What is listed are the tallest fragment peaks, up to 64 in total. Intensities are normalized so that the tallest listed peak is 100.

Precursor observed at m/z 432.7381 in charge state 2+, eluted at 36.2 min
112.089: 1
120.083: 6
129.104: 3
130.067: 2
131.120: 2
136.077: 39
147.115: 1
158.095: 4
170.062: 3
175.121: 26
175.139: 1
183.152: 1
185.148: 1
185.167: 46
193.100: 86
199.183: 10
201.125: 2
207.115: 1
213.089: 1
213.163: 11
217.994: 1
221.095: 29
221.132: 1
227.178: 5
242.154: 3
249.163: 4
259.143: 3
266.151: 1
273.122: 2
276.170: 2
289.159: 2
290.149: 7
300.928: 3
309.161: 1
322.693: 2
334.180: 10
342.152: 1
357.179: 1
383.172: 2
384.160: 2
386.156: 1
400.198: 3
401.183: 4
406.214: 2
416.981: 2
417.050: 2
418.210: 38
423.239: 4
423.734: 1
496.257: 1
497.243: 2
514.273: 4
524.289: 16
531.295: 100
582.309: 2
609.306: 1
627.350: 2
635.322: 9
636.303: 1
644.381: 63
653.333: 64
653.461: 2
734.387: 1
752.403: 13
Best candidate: GYILQDR (confident)
Modified residues: none
Molecular formula: C38H61N11O12
Monoisotopic mass: 863.4501 Da
Intensity explained: 66%
Backbone bonds with an ion: 5 of 6
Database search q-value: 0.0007
Neutral mass: 863.462 Da
Peak annotations:
175.12  y1
290.15  y2
418.21  y3
531.30  y4
266.15  y4(2+)
644.38  y5
322.69  y5(2+)
221.10  b2
334.18  b3
158.10  y1-NH3
273.12  y2-NH3
400.20  y3-H2O
401.18  y3-NH3
514.27  y4-NH3
627.35  y5-NH3
193.10  a2
423.73  precursor-H2O(2+)
199.18  int. IL-CO
227.18  int. IL
242.15  int. LQ
357.18  int. LQD
112.09  immonium R-NH3
136.08  immonium Y

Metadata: Sample conditions: material: bacterial cells; medium: meat simulation medium; time: exponential growth phase. Digested with trypsin. How were the spectra acquired? On Q Exactive HF-X, using HCD.